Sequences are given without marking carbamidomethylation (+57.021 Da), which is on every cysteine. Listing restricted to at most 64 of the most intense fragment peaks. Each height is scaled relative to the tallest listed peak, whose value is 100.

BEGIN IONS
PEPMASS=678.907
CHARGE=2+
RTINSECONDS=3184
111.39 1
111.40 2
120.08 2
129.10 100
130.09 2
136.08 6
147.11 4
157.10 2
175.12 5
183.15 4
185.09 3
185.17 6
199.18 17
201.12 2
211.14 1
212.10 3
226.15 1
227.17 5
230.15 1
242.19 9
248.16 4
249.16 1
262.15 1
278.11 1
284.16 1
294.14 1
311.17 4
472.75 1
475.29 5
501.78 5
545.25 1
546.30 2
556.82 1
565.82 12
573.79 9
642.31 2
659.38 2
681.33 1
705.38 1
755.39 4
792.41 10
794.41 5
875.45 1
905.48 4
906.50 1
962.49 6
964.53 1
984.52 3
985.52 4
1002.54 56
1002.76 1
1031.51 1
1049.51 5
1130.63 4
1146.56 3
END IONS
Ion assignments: {"y1-H2O": 129.10, "y1-NH3": 130.09, "y1": 147.11, "int. PI-CO": 183.15, "a2": 199.18, "int. IS": 201.12, "int. PI": 211.14, "int. KP": 226.15, "b2": 227.17, "y2-H2O": 230.15, "int. LK": 242.19, "y2": 248.16, "y4": 475.29, "y9++": 501.78, "y10-H2O++": 556.82, "y10++": 565.82, "int. PISTEN": 642.31, "y6": 705.38, "y7": 792.41, "y8": 905.48, "y9-NH3": 985.52, "y9": 1002.54, "y10": 1130.63}
Best match: ILKPISTENLTK, probability 0.99
Modified residues: none
Elemental formula: C61H109N15O19
Intensity explained: 74%
Bond coverage: 8 of 11
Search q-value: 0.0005
Species: Saccharomyces cerevisiae

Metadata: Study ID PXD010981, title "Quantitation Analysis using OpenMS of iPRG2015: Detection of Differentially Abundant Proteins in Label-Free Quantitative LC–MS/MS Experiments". The sample was obtained from Saccharomyces cerevisiae. Yeast tryptic digest (200 ng) spiked with six protein digests; reduced, iodoacetamide-alkylated, trypsin digested; 110 min C18 nanoLC gradient on Easy-nLC 1000; Q Exactive DDA top-10 HCD, profile mode. Sample conditions: strain: S288c (ATCC 204508); material: tryptic digest of whole cells with spiked-in protein digests; spike-in mixture: sample 1. Digestion of the proteins employed trypsin. Instrument and fragmentation method: Q Exactive, HCD.